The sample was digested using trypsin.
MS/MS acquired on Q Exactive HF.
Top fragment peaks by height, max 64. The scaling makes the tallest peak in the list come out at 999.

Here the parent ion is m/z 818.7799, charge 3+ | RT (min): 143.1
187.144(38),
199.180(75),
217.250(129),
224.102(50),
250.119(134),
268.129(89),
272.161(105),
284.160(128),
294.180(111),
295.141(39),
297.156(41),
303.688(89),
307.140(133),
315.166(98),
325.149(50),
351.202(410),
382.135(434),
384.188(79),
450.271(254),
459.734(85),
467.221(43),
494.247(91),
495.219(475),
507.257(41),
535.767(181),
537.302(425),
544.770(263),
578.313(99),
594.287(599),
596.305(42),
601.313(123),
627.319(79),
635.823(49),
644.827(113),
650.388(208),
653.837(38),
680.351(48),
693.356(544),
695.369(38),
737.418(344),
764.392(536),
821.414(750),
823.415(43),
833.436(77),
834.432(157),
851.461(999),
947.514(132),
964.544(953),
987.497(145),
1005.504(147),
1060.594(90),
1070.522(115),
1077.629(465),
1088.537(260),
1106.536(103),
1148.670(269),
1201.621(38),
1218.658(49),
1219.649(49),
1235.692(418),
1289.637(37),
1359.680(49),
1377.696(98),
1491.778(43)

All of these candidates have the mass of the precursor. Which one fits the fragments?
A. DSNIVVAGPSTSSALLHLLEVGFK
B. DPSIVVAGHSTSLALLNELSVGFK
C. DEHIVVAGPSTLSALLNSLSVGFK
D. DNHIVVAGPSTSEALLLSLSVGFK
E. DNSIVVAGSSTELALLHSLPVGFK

The answer is DEHIVVAGPSTLSALLNSLSVGFK, option C. A count of matched b and y ions gives 3 for A, 5 for B, 22 for C, 6 for D and 3 for E.

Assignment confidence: 99%
Annotated peaks:
- 272.161: int. LSA
- 294.180: y2
- 297.156: int. LNS-H2O
- 315.166: int. LNS
- 351.202: y3
- 382.135: b3
- 450.271: y4
- 459.734: b9 2+
- 467.221: a4
- 494.247: b10-H2O 2+
- 495.219: b4
- 537.302: y5
- 544.770: b11-H2O 2+
- 594.287: b5
- 601.313: b12-H2O 2+
- 644.827: b13-H2O 2+
- 650.388: y6
- 653.837: b13 2+
- 680.351: b14-H2O 2+
- 693.356: b6
- 737.418: y7
- 764.392: b7
- 821.414: b8
- 834.432: y8-NH3
- 851.461: y8
- 947.514: y9-NH3
- 964.544: y9
- 987.497: b10-H2O
- 1005.504: b10
- 1060.594: y10-NH3
- 1077.629: y10
- 1088.537: b11-H2O
- 1106.536: b11
- 1148.670: y11
- 1201.621: b12-H2O
- 1235.692: y12
- 1359.680: b14-H2O
- 1377.696: b14